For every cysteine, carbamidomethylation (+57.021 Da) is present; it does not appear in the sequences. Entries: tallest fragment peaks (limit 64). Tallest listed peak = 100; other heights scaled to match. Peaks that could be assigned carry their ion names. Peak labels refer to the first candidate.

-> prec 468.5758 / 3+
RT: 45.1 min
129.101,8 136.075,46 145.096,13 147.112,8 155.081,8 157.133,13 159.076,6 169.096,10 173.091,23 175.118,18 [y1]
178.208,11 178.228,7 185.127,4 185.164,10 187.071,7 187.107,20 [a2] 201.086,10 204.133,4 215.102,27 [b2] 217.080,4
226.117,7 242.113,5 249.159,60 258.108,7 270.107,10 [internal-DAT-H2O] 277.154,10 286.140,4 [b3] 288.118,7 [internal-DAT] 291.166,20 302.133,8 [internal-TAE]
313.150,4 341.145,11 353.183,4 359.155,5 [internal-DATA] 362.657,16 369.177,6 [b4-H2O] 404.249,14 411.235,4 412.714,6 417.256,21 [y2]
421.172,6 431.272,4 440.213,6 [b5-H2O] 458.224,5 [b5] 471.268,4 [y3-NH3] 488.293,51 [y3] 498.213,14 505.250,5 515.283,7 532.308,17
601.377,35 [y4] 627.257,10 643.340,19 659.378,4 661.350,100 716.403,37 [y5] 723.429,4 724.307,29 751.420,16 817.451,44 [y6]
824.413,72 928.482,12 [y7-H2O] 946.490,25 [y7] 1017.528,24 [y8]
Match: VDATAETDLAK[GG]R, 0.99
Modifications: a diglycine remnant of ubiquitin on K11 | Calculated mass: 1402.7052 Da | Explained intensity: 36% | Bonds covered: 10 of 11 | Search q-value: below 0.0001 | Source protein: Protein disulfide-isomerase A4 (PDIA4, P13667) | Taxon: Homo sapiens

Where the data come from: Derived from Homo sapiens. Recorded for this sample: strain: HEK293T; material: cells; genotype: mysterin RZ finger mutant (H4509A) overexpression; extract: K-ε-GG ubiquitin remnant peptide enrichment. enzyme=trypsin. Mass spectrometer: Orbitrap Fusion Lumos. Fragmentation method: HCD.